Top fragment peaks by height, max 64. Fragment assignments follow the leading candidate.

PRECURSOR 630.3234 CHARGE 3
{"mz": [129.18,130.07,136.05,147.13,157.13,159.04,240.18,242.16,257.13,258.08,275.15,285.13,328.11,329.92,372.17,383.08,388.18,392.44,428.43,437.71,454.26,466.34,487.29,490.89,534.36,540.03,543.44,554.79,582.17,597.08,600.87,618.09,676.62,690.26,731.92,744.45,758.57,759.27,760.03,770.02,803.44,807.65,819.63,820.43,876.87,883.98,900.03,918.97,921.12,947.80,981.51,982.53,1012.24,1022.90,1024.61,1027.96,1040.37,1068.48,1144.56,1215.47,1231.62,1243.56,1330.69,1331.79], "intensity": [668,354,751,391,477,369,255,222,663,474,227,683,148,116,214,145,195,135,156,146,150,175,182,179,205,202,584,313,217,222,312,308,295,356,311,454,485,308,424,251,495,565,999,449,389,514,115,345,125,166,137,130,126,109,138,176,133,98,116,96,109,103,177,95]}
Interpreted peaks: y1 +K 147.13, y2 +Q 275.15, y10^2 618.09, y13^2 +PAD 759.27, y15^2 +FS 876.87, b2 +HF 285.13, b3 +S 372.17, b6^2 +PAD 328.11, b8^2 +AE 428.43, b13^2 758.57, b14^2 +V 807.65, y1-H2O 129.18, a2 or y2-H2O 257.13, immonium Y 136.05
ID: HFSPADAERVLEYVQK (0.99)
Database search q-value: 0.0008; Order not fixed by the main ion series: P4-D6, A7-E8, R9-Y13

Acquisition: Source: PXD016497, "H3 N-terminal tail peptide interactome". This sample is of Xenopus laevis origin. The study asks why the histone variant H3.3, and in particular its serine 31, is required for Xenopus gastrulation. Biotinylated H3.3 N-terminal tail peptides (wild type, S31A, phospho-mimic S31D) were used as baits in pull-downs from interphase or mitotic Xenopus egg extracts to identify proteins attracted or repelled by the S31 change. Sample conditions: material: egg extract; extract: biotinylated H3.3 N-terminal tail peptide pull-down, streptavidin beads. Digestion: trypsin. The fragmentation method was HCD, and the measurements were made on Orbitrap Fusion. The fragment scans are low resolution (about ±0.5 m/z).